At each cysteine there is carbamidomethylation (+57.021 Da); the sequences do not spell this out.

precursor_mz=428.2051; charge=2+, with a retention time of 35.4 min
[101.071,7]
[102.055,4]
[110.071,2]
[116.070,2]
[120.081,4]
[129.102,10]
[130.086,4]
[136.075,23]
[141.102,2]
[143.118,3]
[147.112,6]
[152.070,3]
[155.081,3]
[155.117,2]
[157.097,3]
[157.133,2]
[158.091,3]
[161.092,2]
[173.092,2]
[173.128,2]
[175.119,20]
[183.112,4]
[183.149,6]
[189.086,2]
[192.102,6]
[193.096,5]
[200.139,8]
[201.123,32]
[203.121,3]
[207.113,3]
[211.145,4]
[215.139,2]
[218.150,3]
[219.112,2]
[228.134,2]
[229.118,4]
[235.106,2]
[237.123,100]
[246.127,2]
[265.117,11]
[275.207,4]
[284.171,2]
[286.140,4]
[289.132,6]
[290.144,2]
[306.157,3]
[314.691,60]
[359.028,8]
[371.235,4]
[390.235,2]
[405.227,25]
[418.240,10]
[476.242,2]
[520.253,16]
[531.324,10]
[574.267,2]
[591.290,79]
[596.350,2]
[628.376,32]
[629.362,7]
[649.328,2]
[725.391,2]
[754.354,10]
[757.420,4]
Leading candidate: TYADVMR - 99%
Mass error: +0.0 ppm; Cleavages seen: 6 of 6
Annotation: 175.119 = y1; 306.157 = y2; 405.227 = y3; 520.253 = y4; 591.290 = y5; 754.354 = y6; 265.117 = b2; 158.091 = y1-NH3; 289.132 = y2-NH3; 574.267 = y5-NH3; 237.123 = a2; 207.113 = internal YA-CO; 235.106 = internal YA; 286.140 = internal ADV; 136.075 = imm. Y

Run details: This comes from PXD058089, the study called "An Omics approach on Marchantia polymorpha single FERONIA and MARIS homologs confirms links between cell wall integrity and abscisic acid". In terms of species, the sample is from Marchantia polymorpha. Sample details: run type: fraction series; material: thallus with rhizoids; pooled conditions: Tak-1, Tak-2, Mpfer-1, Mpmri-1; extract: strong cation exchange fractionation; fraction: SCX fraction 6. The digesting enzyme was trypsin. Mass spectrometer Q Exactive Plus, fragmentation HCD.